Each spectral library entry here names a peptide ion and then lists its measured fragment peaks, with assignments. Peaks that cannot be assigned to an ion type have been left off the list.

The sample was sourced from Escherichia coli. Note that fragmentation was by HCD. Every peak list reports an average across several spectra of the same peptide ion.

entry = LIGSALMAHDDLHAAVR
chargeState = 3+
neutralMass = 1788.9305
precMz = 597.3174
M/Z,Height,Ion
175.119,214,y1
198.087,264,internal GSA-H2O
199.180,999,a2
201.123,101,internal DL-CO
216.098,128,internal GSA
227.175,169,b2
229.118,49,internal DL
345.224,85,y3
416.261,153,y4
517.262,127,y9++
552.780,80,y10++
553.321,117,y5
618.301,67,y11++
666.404,178,y6
674.842,47,y12++
781.431,165,y7
782.381,209,y15++
896.458,292,y8
1033.517,343,y9
1104.554,305,y10
1235.594,179,y11
Probability correct: 0.99